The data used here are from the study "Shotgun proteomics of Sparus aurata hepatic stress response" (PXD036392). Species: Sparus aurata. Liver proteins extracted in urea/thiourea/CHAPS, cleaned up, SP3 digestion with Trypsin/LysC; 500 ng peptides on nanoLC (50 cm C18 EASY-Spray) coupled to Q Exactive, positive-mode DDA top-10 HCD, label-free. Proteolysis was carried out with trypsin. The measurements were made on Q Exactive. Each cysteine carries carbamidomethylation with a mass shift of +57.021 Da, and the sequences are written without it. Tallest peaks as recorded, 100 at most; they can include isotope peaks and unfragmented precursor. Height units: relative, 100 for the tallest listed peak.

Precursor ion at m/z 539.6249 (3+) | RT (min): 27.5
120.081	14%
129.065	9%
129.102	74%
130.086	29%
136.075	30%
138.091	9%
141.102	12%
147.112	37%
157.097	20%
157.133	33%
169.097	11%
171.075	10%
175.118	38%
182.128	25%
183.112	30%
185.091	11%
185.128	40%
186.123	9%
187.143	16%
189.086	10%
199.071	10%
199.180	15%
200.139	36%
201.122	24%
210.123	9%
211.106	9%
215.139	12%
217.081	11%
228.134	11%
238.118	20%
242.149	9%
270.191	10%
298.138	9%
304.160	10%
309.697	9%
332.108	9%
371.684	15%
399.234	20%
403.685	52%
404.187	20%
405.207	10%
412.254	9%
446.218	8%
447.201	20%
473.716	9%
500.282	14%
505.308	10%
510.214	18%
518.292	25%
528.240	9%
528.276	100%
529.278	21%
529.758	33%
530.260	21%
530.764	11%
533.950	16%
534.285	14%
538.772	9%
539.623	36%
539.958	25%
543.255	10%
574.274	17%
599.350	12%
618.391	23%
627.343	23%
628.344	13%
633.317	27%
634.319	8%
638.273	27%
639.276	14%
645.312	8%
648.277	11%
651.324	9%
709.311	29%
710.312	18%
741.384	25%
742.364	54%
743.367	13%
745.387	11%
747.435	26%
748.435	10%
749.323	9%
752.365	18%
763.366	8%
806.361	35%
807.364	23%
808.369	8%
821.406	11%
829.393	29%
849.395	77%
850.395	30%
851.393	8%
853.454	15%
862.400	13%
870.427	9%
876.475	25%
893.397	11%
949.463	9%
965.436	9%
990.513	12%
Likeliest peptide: RLEEVNEELRTTK (0.99)
PTMs: none; Chemical formula: C67H117N21O25; Monoisotopic mass: 1615.8529 Da; From protein: Ribosome binding protein 1a (RRBP1, A0A671YV38); Position in protein: 548-560
Fragment matches: 528.28: b(4) | 129.10: y(1)-H2O | 147.11: y(1) | 539.62: prec 3+ | 130.09: y(1)-NH3 | 747.44: y(6) | 741.38: b(6) | 876.48: y(7) | 539.96: prec 3+ 13C | 627.34: b(5) | 618.39: y(5) | 529.28: b(4) 13C | 399.23: b(3) | 533.95: prec-NH3 3+ | 500.28: a(4) | 534.29: prec-NH3 3+ 13C | 628.34: b(5) 13C | 599.35: a(5) | 990.51: y(8) | 270.19: b(2) | 505.31: y(4) | 748.44: y(6) 13C | 309.70: y(5) 2+ | 870.43: b(7)
Further peaks fit a co-eluting peptide: QVSEDLTER, charge 2, m/z 538.76; its peaks: 175.12: y(1) | 228.13: b(2) | 304.16: y(2) | 405.21: y(3) | 518.29: y(4) | 633.32: y(5) | 849.40: y(7)